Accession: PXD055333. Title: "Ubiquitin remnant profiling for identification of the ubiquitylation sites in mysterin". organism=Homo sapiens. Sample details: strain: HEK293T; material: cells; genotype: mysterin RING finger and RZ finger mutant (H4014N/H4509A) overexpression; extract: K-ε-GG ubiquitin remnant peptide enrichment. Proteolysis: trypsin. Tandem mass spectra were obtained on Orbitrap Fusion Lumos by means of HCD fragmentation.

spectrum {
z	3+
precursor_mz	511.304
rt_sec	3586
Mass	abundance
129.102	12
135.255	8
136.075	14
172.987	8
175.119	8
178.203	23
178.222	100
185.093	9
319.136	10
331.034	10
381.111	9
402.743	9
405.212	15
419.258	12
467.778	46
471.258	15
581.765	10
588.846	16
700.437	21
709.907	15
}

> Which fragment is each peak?
y1 +R 175.119, y6 700.437, y7^2 +H 419.258, y8^2 +P 467.778, y10^2 +LE 588.846, y11^2 +K[GG] 709.907

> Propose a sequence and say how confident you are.
LK[GG]LEPHEGLLLR
Est. probability: 99%

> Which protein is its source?
Amino acid transporter heavy chain SLC3A2 (SLC3A2, P08195), residues 614 to 625.

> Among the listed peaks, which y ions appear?
y1, y6, y7, y8, y10 and y11.

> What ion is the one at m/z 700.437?
The m/z 700.437 peak is y6, meaning the last 6 residues (EGLLLR), charge 1+.